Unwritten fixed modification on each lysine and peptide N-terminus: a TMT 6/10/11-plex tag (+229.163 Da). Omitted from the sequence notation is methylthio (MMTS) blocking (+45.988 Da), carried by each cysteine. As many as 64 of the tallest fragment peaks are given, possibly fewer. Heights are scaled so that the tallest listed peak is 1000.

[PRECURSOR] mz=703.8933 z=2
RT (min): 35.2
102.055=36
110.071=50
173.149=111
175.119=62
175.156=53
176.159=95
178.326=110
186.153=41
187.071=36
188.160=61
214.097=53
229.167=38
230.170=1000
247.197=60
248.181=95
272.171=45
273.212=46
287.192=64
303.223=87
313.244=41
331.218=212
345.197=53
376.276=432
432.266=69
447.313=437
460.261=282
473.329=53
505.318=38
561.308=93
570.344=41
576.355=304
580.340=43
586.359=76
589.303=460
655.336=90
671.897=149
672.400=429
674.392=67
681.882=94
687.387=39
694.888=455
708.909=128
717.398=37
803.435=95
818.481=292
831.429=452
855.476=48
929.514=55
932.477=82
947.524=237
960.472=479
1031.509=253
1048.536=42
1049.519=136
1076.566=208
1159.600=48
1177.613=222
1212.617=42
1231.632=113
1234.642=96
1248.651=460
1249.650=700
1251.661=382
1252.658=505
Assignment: TEELEEAK (confident)
Mods: only the fixed ones
Formula: C55[13C]8H105N11[15N]2O22
Share of listed intensity explained: 54%
Bond coverage: 6 of 7
Observed mass: 1405.772 Da
Order not shown by the fragments: L4-E5
Fragment annotation: imm. E = 102.055, whole tag = 230.170, a1 = 303.223, b1 = 331.218, y1 = 376.276, a2 = 432.266, y2 = 447.313, b2 = 460.261, a3 = 561.308, y3 = 576.355, b3 = 589.303, y4-H2O = 687.387, p-H2O++ = 694.888, a5 = 803.435, y5 = 818.481, b5 = 831.429, y6-H2O = 929.514, a6 = 932.477, y6 = 947.524, b6 = 960.472, b7 = 1031.509, y7 = 1076.566

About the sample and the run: This one is from Mus musculus. Recorded for this sample: strain: C57BL/6J; material: quadriceps muscle; extract: TiO2 phosphopeptide enrichment (acetyl-lysine flow-through); sex: male; mixed groups: young, aged, aged + Corylin, pooled reference. Peptides were generated by digestion with trypsin. Mass spectrometer: Orbitrap Fusion Lumos.